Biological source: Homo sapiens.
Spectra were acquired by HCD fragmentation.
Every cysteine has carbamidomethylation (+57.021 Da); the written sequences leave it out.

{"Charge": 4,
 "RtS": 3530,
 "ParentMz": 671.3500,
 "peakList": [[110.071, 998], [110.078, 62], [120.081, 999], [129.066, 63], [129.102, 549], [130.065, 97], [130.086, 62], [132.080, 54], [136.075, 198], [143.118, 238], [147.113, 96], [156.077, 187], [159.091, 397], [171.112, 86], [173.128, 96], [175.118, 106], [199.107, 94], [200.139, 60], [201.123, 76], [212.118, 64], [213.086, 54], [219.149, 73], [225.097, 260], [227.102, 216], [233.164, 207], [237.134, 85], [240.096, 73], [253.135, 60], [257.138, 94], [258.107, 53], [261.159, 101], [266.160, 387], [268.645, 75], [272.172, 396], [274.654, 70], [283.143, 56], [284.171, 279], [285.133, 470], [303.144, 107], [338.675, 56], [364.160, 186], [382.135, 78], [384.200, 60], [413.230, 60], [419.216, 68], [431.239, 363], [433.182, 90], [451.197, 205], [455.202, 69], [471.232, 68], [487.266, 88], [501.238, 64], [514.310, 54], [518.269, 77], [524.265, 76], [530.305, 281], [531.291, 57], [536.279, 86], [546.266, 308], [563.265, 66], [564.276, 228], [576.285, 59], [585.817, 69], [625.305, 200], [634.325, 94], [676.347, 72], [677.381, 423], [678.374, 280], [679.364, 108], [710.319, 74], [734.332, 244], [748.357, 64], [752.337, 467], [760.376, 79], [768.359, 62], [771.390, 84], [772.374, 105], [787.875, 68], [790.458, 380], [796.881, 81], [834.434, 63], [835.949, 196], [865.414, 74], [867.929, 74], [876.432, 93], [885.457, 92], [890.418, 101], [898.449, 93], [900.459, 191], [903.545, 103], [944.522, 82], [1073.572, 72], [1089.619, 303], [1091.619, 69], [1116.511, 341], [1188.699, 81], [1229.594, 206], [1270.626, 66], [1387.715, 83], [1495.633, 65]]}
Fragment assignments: 110.071: immonium H | 120.081: immonium F | 129.102: y1-18 | 130.086: y1-17 | 143.118: internal GL-28 | 147.113: y1 | 159.091: immonium W | 171.112: internal GL | 173.128: internal SL-28 | 199.107: a2 | 201.123: internal SL | 225.097: internal HS | 227.102: b2 | 233.164: internal LF-28 | 237.134: internal HV | 240.096: internal EQ-18 | 257.138: internal FH-28 | 258.107: internal EQ | 261.159: internal LF | 266.160: y2-18 | 284.171: y2 | 285.133: internal FH | 364.160: b3 | 384.200: internal VFH | 413.230: y3-18 | 431.239: y3 | 433.182: b4-18 | 451.197: b4 | 471.232: internal FSHV | 530.305: y4 | 536.279: a5 | 546.266: b5-18 | 564.276: b5 | 677.381: y5 | 734.332: b7-18 | 752.337: b7 | 787.875: b14-18(2+) | 790.458: y6 | 796.881: b14(2+) | 835.949: y13-17(2+) | 865.414: b8 | 900.459: y14-17(2+) | 903.545: y7 | 1089.619: y8 | 1188.699: y9
Possible peptides:
1. PEHSLMGLEQFSHVWILFVFHK picked at isotope +1 - 90%
Elemental formula: C129H185N31O30S; From protein: tRNA (adenine(37)-N6)-methyltransferase (TRMO, Q9BU70); Measured neutral mass: 2681.371 Da (M+1 peak); Stretches of unproven order: P1-E2, M6-G7, E9-H13